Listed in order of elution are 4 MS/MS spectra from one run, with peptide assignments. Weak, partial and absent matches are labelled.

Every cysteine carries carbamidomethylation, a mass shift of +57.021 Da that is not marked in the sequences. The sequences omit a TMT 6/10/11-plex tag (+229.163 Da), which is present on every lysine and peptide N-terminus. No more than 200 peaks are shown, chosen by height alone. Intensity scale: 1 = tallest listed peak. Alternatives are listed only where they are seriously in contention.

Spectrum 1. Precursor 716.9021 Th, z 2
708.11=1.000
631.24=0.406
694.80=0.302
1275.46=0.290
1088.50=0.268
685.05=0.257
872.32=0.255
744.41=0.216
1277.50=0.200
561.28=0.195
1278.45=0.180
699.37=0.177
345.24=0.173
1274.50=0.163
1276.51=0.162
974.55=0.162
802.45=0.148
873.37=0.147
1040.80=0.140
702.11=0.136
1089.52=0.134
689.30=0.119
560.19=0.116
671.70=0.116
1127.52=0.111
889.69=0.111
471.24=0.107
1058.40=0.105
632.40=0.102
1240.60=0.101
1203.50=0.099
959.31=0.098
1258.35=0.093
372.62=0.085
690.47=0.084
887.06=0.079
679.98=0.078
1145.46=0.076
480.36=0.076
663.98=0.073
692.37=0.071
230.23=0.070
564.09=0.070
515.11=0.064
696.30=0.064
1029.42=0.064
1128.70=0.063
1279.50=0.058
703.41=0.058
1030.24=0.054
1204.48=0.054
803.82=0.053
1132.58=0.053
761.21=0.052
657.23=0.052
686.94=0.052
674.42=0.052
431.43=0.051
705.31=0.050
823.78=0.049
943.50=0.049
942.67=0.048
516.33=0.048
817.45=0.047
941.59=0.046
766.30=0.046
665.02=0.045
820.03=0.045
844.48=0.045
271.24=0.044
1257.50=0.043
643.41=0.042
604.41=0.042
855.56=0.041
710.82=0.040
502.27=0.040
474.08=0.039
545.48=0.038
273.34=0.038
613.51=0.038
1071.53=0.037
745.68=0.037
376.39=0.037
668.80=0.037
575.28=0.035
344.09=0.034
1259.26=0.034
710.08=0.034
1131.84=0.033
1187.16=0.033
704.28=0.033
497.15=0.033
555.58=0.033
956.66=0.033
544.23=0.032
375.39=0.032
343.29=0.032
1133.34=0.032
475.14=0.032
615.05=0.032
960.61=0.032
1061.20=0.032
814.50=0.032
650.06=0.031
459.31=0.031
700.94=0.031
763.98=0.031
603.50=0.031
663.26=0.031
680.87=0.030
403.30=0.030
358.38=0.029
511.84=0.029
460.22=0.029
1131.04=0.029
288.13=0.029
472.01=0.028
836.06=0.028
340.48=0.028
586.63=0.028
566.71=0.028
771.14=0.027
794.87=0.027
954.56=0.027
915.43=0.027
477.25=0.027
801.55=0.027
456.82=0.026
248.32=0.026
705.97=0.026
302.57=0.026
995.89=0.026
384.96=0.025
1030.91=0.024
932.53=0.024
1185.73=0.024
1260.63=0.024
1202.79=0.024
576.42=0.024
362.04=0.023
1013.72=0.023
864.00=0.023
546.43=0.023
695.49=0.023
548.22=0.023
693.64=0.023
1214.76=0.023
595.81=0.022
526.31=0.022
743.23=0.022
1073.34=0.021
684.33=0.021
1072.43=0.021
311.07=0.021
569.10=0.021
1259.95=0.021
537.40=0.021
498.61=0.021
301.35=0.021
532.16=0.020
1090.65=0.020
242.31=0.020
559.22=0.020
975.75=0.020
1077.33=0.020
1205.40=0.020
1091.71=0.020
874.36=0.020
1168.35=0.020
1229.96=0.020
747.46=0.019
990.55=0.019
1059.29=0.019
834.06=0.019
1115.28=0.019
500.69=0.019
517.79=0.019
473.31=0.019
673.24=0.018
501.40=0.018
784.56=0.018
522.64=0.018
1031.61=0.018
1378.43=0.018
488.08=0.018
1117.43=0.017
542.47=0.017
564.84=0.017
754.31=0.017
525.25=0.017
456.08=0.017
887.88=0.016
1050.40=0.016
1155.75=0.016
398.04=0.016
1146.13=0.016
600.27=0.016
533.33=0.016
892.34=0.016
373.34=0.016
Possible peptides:
#1 N(deam)NTALQSVSLR [95%]
#2 NN(deam)TALQSVSLR [5%]
Elemental formula: C57[13C]4H106N17[15N]O21
Calculated monoisotopic mass: 1431.7884 Da
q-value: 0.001
What each peak is under the best match: {"708.11": "p-H2O++", "631.24": "b4", "1088.50": "y10", "872.32": "b6", "744.41": "b5", "561.28": "y5", "345.24": "b1 or y6++", "974.55": "y9", "802.45": "y7", "1089.52": "y10 M+1", "689.30": "y6", "560.19": "b3", "1127.52": "b9-H2O", "1058.40": "b8", "632.40": "b4 M+1", "1240.60": "b10-H2O", "959.31": "b7", "1145.46": "b9", "1128.70": "b9-H2O M+1", "459.31": "b2", "288.13": "y2", "1059.29": "b8 M+1"}

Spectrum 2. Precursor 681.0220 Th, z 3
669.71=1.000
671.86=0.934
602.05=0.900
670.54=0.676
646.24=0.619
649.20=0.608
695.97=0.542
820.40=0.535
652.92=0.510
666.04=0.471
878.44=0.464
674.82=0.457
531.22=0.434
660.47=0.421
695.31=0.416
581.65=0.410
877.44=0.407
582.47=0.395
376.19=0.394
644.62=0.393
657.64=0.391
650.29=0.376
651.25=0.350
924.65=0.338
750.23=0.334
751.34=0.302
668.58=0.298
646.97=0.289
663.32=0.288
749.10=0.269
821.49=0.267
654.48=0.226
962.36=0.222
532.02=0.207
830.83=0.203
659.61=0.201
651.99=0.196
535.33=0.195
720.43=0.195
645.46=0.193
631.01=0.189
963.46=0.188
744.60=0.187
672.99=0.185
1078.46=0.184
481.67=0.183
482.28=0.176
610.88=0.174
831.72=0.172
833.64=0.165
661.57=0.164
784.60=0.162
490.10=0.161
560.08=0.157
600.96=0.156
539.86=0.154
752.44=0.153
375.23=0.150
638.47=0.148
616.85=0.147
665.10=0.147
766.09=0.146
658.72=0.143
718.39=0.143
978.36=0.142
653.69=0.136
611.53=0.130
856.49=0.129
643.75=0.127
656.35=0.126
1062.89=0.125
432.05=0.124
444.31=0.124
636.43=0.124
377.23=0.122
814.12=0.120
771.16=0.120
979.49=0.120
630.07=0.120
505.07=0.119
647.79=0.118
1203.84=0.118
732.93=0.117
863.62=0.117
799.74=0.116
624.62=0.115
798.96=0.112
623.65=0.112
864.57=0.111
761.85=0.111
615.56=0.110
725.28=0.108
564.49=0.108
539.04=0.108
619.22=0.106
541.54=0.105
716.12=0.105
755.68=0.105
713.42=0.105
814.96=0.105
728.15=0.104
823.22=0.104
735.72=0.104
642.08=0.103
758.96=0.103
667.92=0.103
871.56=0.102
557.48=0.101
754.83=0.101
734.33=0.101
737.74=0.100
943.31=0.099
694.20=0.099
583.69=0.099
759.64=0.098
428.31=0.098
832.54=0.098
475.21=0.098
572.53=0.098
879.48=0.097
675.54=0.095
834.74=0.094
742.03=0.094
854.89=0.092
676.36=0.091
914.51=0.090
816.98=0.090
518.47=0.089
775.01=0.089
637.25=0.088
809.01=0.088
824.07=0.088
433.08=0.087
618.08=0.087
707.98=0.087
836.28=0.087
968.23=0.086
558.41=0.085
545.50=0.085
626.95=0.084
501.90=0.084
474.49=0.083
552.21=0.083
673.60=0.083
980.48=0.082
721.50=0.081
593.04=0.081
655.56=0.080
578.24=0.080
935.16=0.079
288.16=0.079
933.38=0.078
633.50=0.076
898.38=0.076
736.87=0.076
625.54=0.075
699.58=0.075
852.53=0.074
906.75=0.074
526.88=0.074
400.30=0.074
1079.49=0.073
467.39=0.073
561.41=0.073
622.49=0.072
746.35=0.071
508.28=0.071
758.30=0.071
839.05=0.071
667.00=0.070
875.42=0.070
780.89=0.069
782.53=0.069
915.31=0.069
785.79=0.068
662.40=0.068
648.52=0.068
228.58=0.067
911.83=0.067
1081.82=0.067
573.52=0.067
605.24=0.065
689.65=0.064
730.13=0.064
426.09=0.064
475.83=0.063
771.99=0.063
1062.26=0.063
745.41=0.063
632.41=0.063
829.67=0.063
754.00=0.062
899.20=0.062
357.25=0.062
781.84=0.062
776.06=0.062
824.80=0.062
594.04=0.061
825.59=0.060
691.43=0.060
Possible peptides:
#1 YNENLVVTGAVDCSLR selected as M+2 [75%]
#2 YNEN(deam)LVVTGAVDCSLR selected as M+1 [10%]
What each peak is under the best match: {"646.24": "b10++", "820.40": "y7", "695.31": "b11++", "581.65": "b8++", "877.44": "y8", "750.23": "b4", "821.49": "y7 M+1", "535.33": "y4", "375.23": "y3", "978.36": "y9", "636.43": "b3 or y12-H2O++", "288.16": "y2", "357.25": "y3-H2O"}

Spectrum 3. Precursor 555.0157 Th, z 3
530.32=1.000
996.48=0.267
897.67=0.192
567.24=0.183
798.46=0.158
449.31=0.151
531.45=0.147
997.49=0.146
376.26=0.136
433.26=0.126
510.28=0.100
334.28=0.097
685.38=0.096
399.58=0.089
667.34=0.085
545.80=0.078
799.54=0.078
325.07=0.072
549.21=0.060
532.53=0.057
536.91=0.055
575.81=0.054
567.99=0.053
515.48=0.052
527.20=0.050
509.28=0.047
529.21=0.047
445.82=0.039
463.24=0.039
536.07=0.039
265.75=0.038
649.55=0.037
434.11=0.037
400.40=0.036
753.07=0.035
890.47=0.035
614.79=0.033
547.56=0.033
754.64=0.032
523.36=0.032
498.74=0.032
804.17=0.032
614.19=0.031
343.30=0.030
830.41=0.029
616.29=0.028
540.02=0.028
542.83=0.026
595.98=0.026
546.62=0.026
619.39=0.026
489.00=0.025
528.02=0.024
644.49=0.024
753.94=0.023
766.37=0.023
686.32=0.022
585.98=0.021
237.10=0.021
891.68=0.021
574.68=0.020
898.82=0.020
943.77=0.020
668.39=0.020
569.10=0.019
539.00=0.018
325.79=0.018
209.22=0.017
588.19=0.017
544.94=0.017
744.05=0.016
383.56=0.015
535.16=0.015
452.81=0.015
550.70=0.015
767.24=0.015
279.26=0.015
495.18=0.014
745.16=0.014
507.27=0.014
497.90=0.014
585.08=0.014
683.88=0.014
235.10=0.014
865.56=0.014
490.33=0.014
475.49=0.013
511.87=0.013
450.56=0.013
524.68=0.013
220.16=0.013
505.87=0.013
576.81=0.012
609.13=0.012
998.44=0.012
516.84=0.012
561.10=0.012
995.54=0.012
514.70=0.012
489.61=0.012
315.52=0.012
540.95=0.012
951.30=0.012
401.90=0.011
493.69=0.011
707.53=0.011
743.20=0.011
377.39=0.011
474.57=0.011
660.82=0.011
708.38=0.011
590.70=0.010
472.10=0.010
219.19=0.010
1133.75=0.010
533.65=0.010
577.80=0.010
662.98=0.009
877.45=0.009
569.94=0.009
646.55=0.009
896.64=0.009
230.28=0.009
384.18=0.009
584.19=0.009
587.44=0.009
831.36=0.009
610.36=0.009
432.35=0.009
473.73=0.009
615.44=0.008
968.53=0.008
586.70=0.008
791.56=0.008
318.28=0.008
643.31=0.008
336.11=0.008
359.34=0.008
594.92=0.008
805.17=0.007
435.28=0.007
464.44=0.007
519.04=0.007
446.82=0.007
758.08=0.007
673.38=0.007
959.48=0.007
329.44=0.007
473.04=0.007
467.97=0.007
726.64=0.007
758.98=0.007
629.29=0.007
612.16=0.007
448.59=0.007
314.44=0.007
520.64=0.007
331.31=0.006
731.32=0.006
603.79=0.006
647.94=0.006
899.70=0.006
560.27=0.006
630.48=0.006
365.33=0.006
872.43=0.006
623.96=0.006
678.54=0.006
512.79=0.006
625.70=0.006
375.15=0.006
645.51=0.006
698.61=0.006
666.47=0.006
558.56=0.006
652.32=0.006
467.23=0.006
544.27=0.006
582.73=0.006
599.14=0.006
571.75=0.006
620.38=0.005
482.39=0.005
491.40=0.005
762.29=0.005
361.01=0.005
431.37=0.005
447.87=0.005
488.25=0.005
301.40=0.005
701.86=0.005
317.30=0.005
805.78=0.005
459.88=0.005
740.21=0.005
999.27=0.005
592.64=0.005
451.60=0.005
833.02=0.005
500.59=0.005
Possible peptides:
#1 LGDVAIVVHPGK [99%]
Elemental formula: C71[13C]8H133N17[15N]2O19
Calculated monoisotopic mass: 1662.0234 Da
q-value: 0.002
What each peak is: {"530.32": "y3", "996.48": "b8", "897.67": "b7", "567.24": "b9++", "798.46": "b6", "449.31": "b7++", "531.45": "y3 M+1", "997.49": "b8 M+1", "376.26": "y1", "433.26": "y2", "334.28": "y4++", "685.38": "b5", "399.58": "b6++", "667.34": "y4", "799.54": "b6 M+1", "434.11": "y2 M+1", "343.30": "b1", "644.49": "b11++", "766.37": "y5", "686.32": "b5 M+1", "898.82": "b7 M+1", "668.39": "y4 M+1", "377.39": "y1 M+1"}

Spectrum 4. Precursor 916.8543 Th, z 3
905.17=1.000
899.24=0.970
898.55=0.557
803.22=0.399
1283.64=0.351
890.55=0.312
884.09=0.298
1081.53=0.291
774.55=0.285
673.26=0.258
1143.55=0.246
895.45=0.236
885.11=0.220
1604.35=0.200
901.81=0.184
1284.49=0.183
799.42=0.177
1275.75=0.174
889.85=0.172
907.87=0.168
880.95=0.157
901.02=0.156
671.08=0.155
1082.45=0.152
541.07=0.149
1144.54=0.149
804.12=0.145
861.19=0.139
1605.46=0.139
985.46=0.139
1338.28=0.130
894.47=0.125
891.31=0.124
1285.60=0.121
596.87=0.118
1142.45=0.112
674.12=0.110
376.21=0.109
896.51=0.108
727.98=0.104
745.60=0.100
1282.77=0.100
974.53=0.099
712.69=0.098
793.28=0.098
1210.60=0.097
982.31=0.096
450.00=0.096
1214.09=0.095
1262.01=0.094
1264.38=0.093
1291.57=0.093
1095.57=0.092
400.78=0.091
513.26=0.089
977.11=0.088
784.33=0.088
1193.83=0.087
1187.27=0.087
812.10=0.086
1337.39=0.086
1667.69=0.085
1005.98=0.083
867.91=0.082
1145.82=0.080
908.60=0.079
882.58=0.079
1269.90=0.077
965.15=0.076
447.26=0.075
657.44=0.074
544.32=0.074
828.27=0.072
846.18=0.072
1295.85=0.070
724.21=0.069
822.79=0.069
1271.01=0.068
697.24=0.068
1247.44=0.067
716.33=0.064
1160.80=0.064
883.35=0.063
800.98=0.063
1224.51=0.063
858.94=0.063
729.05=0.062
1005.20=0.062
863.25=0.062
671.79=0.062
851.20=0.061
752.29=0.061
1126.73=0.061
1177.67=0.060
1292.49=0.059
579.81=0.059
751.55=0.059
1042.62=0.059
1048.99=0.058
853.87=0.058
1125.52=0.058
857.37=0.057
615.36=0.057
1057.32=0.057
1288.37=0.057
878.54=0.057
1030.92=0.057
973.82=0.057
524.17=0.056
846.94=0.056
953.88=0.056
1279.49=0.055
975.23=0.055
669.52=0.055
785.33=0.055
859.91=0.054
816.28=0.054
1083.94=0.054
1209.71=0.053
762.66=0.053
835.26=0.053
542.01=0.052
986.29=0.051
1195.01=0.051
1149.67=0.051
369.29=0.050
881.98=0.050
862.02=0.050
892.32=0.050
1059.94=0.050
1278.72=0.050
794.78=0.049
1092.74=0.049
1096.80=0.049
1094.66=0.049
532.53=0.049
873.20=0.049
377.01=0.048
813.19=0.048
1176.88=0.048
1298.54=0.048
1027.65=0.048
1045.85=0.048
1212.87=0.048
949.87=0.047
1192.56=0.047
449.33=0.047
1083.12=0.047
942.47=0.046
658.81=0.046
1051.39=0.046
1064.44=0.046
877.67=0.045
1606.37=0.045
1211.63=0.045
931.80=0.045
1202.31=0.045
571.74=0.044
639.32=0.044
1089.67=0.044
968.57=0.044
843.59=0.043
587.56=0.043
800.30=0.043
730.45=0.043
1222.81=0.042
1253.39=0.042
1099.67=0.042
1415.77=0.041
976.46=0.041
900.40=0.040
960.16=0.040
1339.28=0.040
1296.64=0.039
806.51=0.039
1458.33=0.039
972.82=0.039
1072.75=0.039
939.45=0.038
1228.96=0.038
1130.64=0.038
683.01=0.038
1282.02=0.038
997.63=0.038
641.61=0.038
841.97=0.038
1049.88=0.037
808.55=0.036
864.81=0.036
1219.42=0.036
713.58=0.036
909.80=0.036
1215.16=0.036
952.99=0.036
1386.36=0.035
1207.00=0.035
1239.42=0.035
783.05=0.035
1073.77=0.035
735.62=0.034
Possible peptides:
#1 AAATLAAVSGTPGLGAQPAELGTHK selected as M+1 [85%]
#2 AAATLAAVSGTPGLGAQ(deam)PAELGTHK [10%]
Elemental formula: C115[13C]8H205N31[15N]2O37
Calculated monoisotopic mass: 2746.5383 Da
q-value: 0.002
What each peak is under the best match: {"898.55": "b8", "803.22": "y14++", "1081.53": "y8", "1143.55": "b11", "895.45": "y6-H2O", "799.42": "b7", "1082.45": "y8 M+1", "1144.54": "b11 M+1", "985.46": "b9", "376.21": "y1", "896.51": "y6-H2O M+1", "982.31": "b20++", "513.26": "y2", "784.33": "y5", "657.44": "b5", "544.32": "b4", "1042.62": "b10", "785.33": "y5 M+1", "986.29": "b9 M+1", "800.30": "b7 M+1"}

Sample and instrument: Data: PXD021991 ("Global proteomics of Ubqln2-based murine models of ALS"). Species listed for the study: Homo sapiens and Mus musculus. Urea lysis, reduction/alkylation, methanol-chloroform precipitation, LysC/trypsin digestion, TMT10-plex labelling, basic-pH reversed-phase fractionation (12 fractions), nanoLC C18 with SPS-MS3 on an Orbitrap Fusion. Sample conditions: material: hippocampus; tmt channels: Ubqln2 knockout and wild type littermates mixed; method: TMT10-plex SPS-MS3, Orbitrap Fusion; fraction: 2. Digestion of the proteins employed trypsin. Fragmentation technique: CID. Fragments were measured at unit resolution, so match them within 0.5 m/z.